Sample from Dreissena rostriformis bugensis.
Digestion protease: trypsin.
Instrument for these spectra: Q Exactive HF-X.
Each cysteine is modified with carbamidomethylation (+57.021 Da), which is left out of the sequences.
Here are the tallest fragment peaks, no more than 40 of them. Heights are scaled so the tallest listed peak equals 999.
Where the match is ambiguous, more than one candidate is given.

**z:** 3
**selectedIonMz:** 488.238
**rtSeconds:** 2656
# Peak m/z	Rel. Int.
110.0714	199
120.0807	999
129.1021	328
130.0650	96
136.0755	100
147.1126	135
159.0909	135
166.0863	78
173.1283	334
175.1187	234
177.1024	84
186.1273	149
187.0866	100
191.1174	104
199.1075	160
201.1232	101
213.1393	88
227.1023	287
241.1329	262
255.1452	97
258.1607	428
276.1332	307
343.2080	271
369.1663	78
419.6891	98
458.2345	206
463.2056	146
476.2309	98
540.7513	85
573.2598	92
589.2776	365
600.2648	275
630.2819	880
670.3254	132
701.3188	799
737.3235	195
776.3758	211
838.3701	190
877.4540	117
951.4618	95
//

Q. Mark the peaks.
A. y1 = 175.12, y3 = 463.21, y4 = 600.26, y5 = 737.32, y5^2 = 369.17, y6 = 838.37, y6^2 = 419.69, y7 = 951.46, y7^2 = 476.23, y8^2 = 540.75, y9^2 = 589.28, a2 = 258.16, immonium H = 110.07, immonium W = 159.09

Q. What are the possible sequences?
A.
1. WVPEITHHCQR (99%)

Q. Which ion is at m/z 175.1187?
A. The ion y1 accounts for m/z 175.1187: the last residue (R), charge 1+.